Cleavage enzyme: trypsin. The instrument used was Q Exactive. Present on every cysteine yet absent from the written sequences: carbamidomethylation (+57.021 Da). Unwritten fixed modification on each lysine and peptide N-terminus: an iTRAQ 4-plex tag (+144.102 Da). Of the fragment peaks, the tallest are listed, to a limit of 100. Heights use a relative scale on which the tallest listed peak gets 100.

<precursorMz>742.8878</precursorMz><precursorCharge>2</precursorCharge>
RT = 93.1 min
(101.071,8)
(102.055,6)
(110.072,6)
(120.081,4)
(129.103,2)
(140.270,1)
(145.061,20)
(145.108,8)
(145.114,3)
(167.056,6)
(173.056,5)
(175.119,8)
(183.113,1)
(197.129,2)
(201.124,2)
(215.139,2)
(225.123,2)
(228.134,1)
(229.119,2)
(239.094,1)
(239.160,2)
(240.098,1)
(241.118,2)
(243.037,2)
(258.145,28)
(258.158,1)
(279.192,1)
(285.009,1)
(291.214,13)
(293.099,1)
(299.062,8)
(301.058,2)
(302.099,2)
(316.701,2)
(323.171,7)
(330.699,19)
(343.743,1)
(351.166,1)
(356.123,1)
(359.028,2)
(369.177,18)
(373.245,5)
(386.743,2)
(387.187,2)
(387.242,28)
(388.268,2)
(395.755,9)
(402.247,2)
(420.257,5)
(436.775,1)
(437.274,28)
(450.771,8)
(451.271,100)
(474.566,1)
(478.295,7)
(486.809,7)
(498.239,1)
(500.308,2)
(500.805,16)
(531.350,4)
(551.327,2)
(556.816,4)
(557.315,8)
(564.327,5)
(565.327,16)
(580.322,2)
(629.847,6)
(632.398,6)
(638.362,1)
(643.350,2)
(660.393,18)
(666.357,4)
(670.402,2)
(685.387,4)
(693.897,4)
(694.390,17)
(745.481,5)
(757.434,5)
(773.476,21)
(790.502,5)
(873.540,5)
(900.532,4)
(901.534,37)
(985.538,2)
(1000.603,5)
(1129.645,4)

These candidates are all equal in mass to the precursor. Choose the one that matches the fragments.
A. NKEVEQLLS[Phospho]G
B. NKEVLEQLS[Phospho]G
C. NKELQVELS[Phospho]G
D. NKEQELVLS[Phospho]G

NKELQVELS[Phospho]G, listed as C. Per candidate, the matched b and y ions number 6 for A, 7 for B, 11 for C and 6 for D.

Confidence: almost certain
Fragment annotation: [(101.071, "Imm-Q"), (102.055, "Imm-E"), (145.061, "y2-H3PO4"), (145.108, "tag ion"), (201.124, "internal VE-CO"), (228.134, "internal QV"), (229.119, "internal VE"), (243.037, "y2"), (258.145, "y3-H3PO4"), (356.123, "y3"), (387.187, "y4-H3PO4"), (402.247, "internal KE"), (451.271, "b5²⁺"), (500.805, "b6²⁺"), (531.350, "b2"), (556.816, "b7-NH3²⁺"), (565.327, "b7²⁺"), (632.398, "a3"), (660.393, "b3"), (693.897, "precursor-H3PO4²⁺"), (745.481, "a4"), (773.476, "b4"), (873.540, "a5"), (901.534, "b5"), (1000.603, "b6"), (1129.645, "b7")]